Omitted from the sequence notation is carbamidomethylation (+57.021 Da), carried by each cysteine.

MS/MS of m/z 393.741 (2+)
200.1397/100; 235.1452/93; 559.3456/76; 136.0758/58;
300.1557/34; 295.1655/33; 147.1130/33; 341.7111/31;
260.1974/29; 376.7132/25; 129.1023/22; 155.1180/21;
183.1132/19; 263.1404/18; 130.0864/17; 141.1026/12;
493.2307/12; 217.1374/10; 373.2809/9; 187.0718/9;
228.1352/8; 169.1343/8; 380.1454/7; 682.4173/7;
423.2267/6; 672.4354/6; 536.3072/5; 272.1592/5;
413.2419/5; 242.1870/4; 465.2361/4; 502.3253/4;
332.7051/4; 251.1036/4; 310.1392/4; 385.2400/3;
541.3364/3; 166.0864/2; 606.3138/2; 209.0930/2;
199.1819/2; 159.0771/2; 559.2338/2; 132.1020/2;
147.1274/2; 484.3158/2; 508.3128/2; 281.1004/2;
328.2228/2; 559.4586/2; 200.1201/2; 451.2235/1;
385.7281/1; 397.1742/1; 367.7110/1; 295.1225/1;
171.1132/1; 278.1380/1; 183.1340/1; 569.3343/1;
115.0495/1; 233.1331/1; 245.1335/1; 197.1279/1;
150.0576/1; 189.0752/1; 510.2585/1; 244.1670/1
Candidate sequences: {"NIGEILK": "99%"}
Modifications: none
Molecular formula: C35H63N9O11
Calculated mass: 785.4647 Da
Bond coverage: 6 of 6
Termini: one end was not made by the enzyme
Residues whose order the peaks leave open: none
Interpreted peaks:
129.1023: y1-H2O
130.0864: y1-NH3
147.1130: y1
200.1397: a2
228.1352: b2
242.1870: y2-H2O
260.1974: y2
300.1557: internal-IGE
373.2809: y3
397.1742: b4-NH3
413.2419: internal-IGEI
484.3158: y4-H2O
502.3253: y4
510.2585: b5-NH3
541.3364: y5-H2O
559.3456: y5
672.4354: y6

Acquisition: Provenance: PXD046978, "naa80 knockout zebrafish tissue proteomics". Sampled organism(s): Danio rerio. Sample details: material: gut; genotype: wild type. Digestion: trypsin. Instrument: Orbitrap Exploris 480, HCD.